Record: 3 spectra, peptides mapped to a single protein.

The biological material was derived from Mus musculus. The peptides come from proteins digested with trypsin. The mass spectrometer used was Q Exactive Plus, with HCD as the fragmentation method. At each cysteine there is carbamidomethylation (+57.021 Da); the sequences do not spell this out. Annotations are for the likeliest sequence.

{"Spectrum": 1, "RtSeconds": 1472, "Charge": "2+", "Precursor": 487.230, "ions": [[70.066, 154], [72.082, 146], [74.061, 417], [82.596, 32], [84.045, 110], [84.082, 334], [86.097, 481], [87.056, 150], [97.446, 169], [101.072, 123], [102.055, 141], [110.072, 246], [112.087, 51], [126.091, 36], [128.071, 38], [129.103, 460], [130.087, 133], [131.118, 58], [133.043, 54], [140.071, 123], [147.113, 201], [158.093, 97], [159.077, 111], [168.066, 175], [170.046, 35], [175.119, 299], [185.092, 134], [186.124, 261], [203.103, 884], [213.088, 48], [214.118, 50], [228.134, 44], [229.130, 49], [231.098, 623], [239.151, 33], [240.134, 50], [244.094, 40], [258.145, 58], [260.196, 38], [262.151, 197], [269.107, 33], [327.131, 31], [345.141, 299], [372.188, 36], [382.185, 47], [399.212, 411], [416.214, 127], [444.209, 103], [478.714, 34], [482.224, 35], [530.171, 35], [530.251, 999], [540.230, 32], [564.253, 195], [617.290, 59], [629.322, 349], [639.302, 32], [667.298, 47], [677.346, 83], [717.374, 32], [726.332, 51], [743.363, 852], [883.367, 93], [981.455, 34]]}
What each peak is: 175.119 y1 +R; 262.151 y2 +S; 399.212 y3 +H; 530.251 y4 +M; 629.322 y5 +V; 743.363 y6 +N; 372.188 y6 2+; 231.098 b2 +TE; 345.141 b3 +N; 444.209 b4 +V; 158.093 y1-NH3; 382.185 y3-NH3; 726.332 y6-NH3; 213.088 b2-H2O; 327.131 b3-H2O; 74.061 a1; 203.103 a2; 416.214 a4; 478.714 precursor-NH3 2+; 186.124 internal NV-CO; 214.118 internal NV; 244.094 internal EN; 269.107 internal MH; 72.082 immonium V; 84.045 immonium E-H2O; 87.056 immonium N; 102.055 immonium E; 110.072 immonium H; 112.087 immonium R-NH3
Top candidate: TENVMHSR (near certain, 99%)

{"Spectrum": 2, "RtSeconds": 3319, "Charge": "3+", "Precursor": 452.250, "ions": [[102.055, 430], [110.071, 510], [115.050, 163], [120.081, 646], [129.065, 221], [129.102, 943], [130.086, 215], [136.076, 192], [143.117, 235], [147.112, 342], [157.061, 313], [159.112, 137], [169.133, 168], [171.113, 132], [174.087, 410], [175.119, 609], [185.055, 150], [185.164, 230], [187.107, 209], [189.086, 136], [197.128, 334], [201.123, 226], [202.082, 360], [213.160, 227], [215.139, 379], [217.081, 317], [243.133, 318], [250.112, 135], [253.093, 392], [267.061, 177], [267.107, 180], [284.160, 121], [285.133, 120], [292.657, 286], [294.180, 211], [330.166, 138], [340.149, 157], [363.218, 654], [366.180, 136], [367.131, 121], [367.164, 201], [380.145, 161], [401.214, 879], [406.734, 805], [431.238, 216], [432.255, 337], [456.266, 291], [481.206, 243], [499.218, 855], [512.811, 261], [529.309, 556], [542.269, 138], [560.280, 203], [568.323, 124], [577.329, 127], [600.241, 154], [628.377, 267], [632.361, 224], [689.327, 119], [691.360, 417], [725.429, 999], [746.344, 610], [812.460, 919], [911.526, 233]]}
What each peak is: 175.119 y1 +R; 401.214 y3 +PE; 529.309 y4 +K; 628.377 y5 +V; 725.429 y6 +P; 363.218 y6 2+; 812.460 y7 +S; 406.734 y7 2+; 911.526 y8 +V; 456.266 y8 2+; 512.811 y9 2+ +L; 577.329 y10 2+ +E; 202.082 b2 +NS; 568.323 y10-H2O 2+; 185.055 b2-NH3; 174.087 a2; 284.160 internal VSP; 330.166 internal SEL; 102.055 immonium E
Top candidate: NSELVSPVKPER (near certain, 99%)

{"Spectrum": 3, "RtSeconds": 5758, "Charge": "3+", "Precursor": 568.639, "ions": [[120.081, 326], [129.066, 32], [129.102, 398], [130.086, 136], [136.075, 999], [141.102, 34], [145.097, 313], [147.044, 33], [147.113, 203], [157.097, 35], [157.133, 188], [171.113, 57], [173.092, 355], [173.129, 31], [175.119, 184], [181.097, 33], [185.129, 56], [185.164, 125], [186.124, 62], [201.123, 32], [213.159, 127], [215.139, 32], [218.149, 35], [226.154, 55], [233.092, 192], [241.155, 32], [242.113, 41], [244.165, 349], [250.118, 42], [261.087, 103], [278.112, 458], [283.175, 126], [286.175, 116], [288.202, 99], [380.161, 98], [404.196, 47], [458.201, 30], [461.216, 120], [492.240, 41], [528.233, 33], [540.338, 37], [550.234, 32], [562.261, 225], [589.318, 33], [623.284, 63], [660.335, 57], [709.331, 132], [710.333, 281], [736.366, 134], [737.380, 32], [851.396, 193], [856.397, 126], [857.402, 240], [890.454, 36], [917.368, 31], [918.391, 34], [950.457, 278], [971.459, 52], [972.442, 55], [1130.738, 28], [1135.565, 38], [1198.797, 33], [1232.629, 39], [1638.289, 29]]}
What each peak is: 175.119 y1 +R; 492.240 y4 +TSE; 623.284 y5 +M; 736.366 y6 +L; 851.396 y7 +D; 950.457 y8 +V; 1135.565 y10 +GK; 1232.629 y11 +P; 660.335 y12 2+ +S; 173.092 b2 +TA; 286.175 b3 +L; 145.097 a2; 242.113 internal SPG; 283.175 internal PGK
Top candidate: TALVSPGKVDLMTSER (near certain, 99%)

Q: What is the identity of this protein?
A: G protein-regulated inducer of neurite outgrowth 1 (Gprin1, Q3UNH4).

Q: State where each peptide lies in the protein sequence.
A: TENVMHSR (206-213), NSELVSPVKPER (364-375), TALVSPGKVDLMTSER (515-530).

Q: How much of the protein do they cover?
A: Sequence coverage: 36/932 residues, 4%.